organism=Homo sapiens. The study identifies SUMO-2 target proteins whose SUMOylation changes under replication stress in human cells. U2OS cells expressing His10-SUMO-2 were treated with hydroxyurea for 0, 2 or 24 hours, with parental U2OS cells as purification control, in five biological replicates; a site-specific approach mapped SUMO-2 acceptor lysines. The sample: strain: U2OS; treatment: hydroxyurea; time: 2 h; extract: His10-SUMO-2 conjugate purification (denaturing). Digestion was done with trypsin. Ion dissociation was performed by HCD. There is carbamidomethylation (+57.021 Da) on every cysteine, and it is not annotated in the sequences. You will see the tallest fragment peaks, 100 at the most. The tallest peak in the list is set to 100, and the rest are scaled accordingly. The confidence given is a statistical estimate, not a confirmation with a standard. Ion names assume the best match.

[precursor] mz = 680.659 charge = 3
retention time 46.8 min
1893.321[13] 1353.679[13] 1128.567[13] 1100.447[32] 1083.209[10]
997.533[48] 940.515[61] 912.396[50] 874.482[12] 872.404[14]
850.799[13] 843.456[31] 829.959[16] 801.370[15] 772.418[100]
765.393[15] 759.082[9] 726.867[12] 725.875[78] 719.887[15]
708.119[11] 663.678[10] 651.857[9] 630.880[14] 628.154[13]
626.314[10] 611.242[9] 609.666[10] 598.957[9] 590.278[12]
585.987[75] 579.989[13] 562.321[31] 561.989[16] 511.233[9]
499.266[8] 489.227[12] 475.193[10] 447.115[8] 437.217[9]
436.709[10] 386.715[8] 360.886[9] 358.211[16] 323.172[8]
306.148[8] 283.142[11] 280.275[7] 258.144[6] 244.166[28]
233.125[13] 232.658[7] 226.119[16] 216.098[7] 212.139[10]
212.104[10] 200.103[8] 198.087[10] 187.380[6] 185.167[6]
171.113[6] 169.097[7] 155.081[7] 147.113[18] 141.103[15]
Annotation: int(PA-CO) (141.103); y1 (147.113); int(GP) (155.081); int(PA) (169.097); int(AV) (171.113); b3-H2O (198.087); int(AQ) (200.103); b3 (216.098); int(PQ) (226.119); y2-NH3 (258.144); int(PPQ) (323.172); y7(2+) (386.715); b5 (475.193); y10(2+) (499.266); int(PPQMG) (511.233); int(PTEAVQ) (626.314); y14(2+) (725.875); y7 (772.418); y8 (843.456); b9 (912.396); y9 (940.515); y10 (997.533); b11 (1100.447); y11 (1128.567); y13 (1353.679)
Suggested sequence: GSAQMDPPQMGPAPTEAVQK
Certainty: 99%
Mods: none; Molecular formula: C85H138N24O30S2; Protein: RE1-silencing transcription factor (REST, Q13127); Protein positions: 604-623; Organism: Homo sapiens; Stretches of unproven order: G1-A3, Q4-M5, P8-Q9, P14-Q19